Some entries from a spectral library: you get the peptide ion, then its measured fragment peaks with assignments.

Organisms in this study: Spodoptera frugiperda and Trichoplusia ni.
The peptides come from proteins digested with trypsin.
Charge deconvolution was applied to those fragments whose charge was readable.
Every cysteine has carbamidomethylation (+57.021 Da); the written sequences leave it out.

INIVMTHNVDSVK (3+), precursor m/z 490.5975
{129.102, 0.11} [y1-H2O+];{130.086, 0.11} [y1-NH3+];{147.113, 0.22} [y1+];
{155.118, 0.08};{183.113, 0.21};{185.166, 0.15} [int IV-CO];
{200.139, 0.39} [a2+];{211.108, 0.15} [b2-NH3+];{213.160, 0.14} [int IV];
{227.103, 0.08};{228.134, 0.60} [b2+];{296.197, 0.10};
{327.202, 0.12} [int NIV];{333.213, 0.14} [y3+];{390.733, 0.07};
{395.265, 0.09};{399.709, 0.18} [y7++];{400.216, 0.07};
{401.983, 0.26};{419.994, 0.27};{444.256, 0.07};
{453.248, 0.21};{462.264, 0.40};{566.333, 0.15};
{583.267, 0.07};{654.295, 0.07};{661.351, 0.28} [y6+];
{678.856, 0.10} [y12++];{679.342, 0.12};{752.367, 0.07};
{798.411, 0.31} [y7+];{866.384, 0.07};{867.399, 0.15};
{884.389, 0.08};{899.460, 0.73} [y8+];{900.482, 0.14};
{1030.500, 1.00} [y9+];{1129.567, 0.83} [y10+];{1242.655, 0.22} [y11+];
{1339.675, 0.21} [y12-NH3+]
Assignment confidence: 99%

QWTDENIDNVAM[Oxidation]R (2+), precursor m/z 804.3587
{130.065, 0.11};{159.092, 0.07} [Imm-W];{175.118, 0.11} [y1+];
{178.235, 0.29};{217.082, 0.07};{245.076, 0.07};
{269.140, 0.24};{270.123, 0.36};{287.152, 0.44} [a2+];
{297.135, 0.12} [b2-H2O+];{298.120, 0.21} [b2-NH3+];{315.146, 0.06} [b2+];
{322.157, 0.06} [y2+];{324.642, 0.06};{329.193, 0.07} [y3-CH4SO+];
{329.574, 0.06};{336.411, 0.06};{393.193, 0.27} [y3+];
{496.183, 0.07};{542.305, 0.22} [y5-CH4SO+];{606.303, 0.21} [y5+];
{657.332, 0.41} [y6-CH4SO+];{721.331, 0.33} [y6+];{770.420, 0.11} [y7-CH4SO+];
{817.455, 0.07};{834.419, 0.11} [y7+];{870.373, 0.07} [b7-NH3+];
{884.456, 0.40} [y8-CH4SO+];{899.623, 0.06};{948.462, 0.21} [y8+];
{1013.503, 0.31} [y9-CH4SO+];{1077.490, 0.07} [y9+];{1128.527, 0.31} [y10-CH4SO+];
{1129.545, 0.08};{1192.526, 0.08} [y10+];{1229.585, 1.00} [y11-CH4SO+];
{1293.579, 0.36} [y11+];{1415.639, 0.06};{1525.697, 0.86};
{1589.695, 0.32}
Assignment confidence: 99%